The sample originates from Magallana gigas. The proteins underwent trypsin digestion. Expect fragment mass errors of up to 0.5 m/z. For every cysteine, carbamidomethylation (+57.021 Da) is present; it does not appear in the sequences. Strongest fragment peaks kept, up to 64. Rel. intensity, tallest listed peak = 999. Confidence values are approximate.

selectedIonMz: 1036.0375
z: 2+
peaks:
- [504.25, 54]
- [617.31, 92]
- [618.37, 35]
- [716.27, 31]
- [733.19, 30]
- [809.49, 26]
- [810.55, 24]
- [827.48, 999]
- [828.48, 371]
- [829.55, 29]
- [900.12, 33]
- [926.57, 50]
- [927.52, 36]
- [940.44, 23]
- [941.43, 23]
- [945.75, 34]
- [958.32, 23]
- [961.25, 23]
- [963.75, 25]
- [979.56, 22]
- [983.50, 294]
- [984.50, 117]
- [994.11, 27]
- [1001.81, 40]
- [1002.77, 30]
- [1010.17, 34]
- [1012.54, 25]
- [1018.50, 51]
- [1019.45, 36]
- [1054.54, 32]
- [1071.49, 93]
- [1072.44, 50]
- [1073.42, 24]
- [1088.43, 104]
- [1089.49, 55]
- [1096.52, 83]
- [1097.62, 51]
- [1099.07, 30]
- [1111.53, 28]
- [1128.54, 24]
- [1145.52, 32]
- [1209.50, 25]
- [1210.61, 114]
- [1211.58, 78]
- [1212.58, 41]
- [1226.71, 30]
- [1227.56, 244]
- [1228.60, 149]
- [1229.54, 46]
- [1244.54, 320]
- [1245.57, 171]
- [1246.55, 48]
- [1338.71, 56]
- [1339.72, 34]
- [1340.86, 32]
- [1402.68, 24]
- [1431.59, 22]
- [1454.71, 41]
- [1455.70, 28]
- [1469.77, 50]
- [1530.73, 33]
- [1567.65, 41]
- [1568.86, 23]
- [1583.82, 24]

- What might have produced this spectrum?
  CIITNMQNLGVPIIQDGGK
Probability correct: 99%

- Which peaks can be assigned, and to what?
  y5+ at 504.25 | y6+ at 617.31 | y8+ at 827.48 | y9+ at 926.57 | y10+ at 983.50 | y11+ at 1096.52 | y12+ at 1210.61 | y13+ at 1338.71 | y14+ at 1469.77 | y15+ at 1583.82 | b6+ at 733.19 | b9+ at 1088.43 | b10+ at 1145.52 | b11+ at 1244.54 | b13+ at 1454.71 | b14+ at 1567.65 | y8-H2O+ at 809.49 | b6-NH3+ at 716.27 | b8-NH3+ at 958.32 | b9-NH3+ at 1071.49 | b10-NH3+ at 1128.54 | b11-NH3+ at 1227.56 | y6+ isotope at 618.37 | y8+ isotope at 828.48 | y9+ isotope at 927.52 | y10+ isotope at 984.50 | b9-NH3+ isotope at 1072.44 | b9+ isotope at 1089.49 | y11+ isotope at 1097.62 | y12+ isotope at 1211.58 | b11-NH3+ isotope at 1228.60 | b11+ isotope at 1245.57 | y13+ isotope at 1339.72 | b13+ isotope at 1455.70

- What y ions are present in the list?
  y5, y6, y8, y9, y10, y11, y12, y13, y14 and y15.

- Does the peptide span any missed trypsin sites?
  None were missed.

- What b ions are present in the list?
  b6, b9, b10, b11, b13 and b14.

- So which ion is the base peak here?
  m/z 827.48 represents y8+, namely the last 8 residues (PIIQDGGK), charge 1+.